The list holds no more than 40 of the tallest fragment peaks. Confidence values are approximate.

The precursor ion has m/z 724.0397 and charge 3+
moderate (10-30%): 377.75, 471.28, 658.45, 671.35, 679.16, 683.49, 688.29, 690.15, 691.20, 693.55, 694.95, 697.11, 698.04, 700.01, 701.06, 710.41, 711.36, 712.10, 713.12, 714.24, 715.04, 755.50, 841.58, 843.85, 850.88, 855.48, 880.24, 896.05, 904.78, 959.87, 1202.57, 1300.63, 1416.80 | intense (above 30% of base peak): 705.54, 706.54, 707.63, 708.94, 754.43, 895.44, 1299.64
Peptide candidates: {"FSGAPVEGAGEEALTPSVPINK": "very likely"}
Modifications: none; Formula: C96H152N24O33; Theoretical neutral mass: 2169.0954 Da; Precursor error: +0.9 ppm; Matched intensity: 49%; Bonds covered: 6 of 21; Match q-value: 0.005; Taxon: Homo sapiens; Precursor neutral mass: 2169.097 Da; Cleavage: one end was not made by the enzyme
Peak labels: 471.28 y4 | 754.43 y7 | 377.75 y7 2+ | 855.48 y8 | 904.78 y18 2+ | 688.29 b7 | 1202.57 b13 | 658.45 b14 2+ | 1416.80 b15 | 708.94 b15 2+ | 850.88 b18 2+ | 895.44 y18-H2O 2+ | 700.01 b15-H2O 2+ | 841.58 b18-H2O 2+ | 755.50 y7 M+1

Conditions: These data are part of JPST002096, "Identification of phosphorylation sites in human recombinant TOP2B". The sample derives from Homo sapiens. The study asks how ERK1 and ERK2 regulate TOP2B during immediate early gene transcription. Recombinant deubiquitinated human TOP2B purified from HEK293 cells was phosphorylated in vitro by ERK1 or ERK2 forms, or given kinase storage buffer only, and the TOP2B gel band was analysed to map phosphorylation sites. Conditions of this sample: strain: HEK293 (protein source); material: recombinant deubiquitinated TOP2B protein, gel band; treatment: none (ERK storage buffer); method: nano C18 LC-MS/MS, LTQ-Orbitrap Velos Pro, CID top-10. The digesting enzyme was trypsin. Tandem mass spectra were obtained by CID. Fragments were measured at unit resolution, so match them within 0.5 m/z.